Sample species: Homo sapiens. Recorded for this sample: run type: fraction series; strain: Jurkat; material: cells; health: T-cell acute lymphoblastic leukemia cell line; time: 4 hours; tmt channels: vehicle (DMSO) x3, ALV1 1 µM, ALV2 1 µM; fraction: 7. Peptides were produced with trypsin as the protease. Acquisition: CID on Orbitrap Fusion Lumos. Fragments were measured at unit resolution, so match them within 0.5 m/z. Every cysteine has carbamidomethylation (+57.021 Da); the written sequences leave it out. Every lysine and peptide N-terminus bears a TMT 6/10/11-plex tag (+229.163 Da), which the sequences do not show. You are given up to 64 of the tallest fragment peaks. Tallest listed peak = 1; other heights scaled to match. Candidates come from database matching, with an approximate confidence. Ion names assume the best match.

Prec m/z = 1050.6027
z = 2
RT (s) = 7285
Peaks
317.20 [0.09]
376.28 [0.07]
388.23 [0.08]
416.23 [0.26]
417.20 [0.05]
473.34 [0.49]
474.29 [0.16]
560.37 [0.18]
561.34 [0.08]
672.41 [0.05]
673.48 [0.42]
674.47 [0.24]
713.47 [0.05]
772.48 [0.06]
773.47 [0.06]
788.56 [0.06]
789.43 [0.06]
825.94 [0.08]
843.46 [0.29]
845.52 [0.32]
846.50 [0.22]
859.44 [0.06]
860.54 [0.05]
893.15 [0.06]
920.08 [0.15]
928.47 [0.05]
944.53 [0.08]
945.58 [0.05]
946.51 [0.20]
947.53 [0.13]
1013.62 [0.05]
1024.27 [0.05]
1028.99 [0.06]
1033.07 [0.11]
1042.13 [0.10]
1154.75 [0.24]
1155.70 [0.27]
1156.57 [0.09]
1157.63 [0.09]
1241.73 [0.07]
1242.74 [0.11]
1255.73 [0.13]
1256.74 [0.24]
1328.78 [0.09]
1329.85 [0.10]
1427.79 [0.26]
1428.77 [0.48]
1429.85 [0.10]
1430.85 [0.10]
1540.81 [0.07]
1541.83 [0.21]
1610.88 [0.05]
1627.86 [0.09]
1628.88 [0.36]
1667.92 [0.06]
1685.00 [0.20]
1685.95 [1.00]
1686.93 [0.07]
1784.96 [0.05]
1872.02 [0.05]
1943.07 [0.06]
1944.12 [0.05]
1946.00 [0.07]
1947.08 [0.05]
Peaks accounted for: 473.34 -> y2+ | 673.48 -> y4+ | 845.52 -> y6+ | 843.46 -> y15++ | 1427.79 -> b13+ | 416.23 -> b2+ | 1154.75 -> y9+ | 674.47 -> y4+ isotope | 846.50 -> y6+ isotope | 946.51 -> b8+ | 1685.00 -> y15+ | 560.37 -> y3+ | 474.29 -> y2+ isotope | 947.53 -> b8+ isotope | 1255.73 -> b11+ | 1430.85 -> y12+ isotope | 1429.85 -> y12+ | 317.20 -> b1+ | 1328.78 -> y11+ | 1627.86 -> b15+ | 561.34 -> y3+ isotope | 944.53 -> y7+ | 388.23 -> a2+ | 1540.81 -> b14+ | 376.28 -> y1+ | 1241.73 -> y10+ | 859.44 -> b7+ | 788.56 -> y5+ | 772.48 -> b6+ | 1667.92 -> y15-NH3+ | 945.58 -> y7+ isotope | 417.20 -> b2+ isotope | 928.47 -> b8-H2O+ | 1610.88 -> b15-NH3+
Plausible peptides: {"SVPGTTSSPLVGDISPK": "99%"}
Modifications: only the fixed ones
Cleavages seen: 13 of 16
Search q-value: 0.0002
Protein: Sex comb on midleg-like protein 2 (SCML2, Q9UQR0)
Residues: 576-592
Taxon: Homo sapiens
Neutral mass: 2099.191 Da